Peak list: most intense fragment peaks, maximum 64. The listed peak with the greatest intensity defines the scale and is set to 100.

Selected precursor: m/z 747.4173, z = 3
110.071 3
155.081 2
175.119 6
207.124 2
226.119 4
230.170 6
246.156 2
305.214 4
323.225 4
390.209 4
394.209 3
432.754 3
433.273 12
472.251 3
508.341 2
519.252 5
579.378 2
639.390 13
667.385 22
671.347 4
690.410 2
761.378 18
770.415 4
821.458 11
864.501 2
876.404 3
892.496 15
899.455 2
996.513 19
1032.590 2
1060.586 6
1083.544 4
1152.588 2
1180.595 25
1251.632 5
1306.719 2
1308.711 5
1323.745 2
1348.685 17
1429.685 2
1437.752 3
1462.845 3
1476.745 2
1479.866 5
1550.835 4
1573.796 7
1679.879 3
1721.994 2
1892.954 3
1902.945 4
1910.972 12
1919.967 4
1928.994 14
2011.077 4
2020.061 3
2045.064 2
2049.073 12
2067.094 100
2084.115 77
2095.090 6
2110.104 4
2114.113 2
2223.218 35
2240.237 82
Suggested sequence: QK(tmtpro)EIEK(tmtpro)DLEEQSR
Match probability: 0.90
Modified residues: a TMTpro tag on K2 and a TMTpro tag on K6
Precursor error: -0.2 ppm
Matched intensity: 23%
Bonds covered: 9 of 12
Species: Rattus norvegicus
Peak assignments: y1 = 175.12; tag ion = 305.21; y3 = 390.21; y4 = 519.25; b3 = 690.41; y6 = 761.38; y7 = 876.40; y8 = 1308.71; y9 = 1437.75; b7-NH3 = 1462.85; b7 = 1479.87; y10 = 1550.84; y11 = 1679.88; b9 = 1721.99; precursor = 2240.24

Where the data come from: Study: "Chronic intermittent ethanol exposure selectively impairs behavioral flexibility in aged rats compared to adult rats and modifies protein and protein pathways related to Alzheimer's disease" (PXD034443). The sample is from Rattus norvegicus. Conditions of this sample: material: hippocampus; time: young adult (8 weeks old at start); tmt mix: ethanol gavage and water gavage rats; fraction: 13. Cleaved with trypsin. Instrument: Q Exactive HF.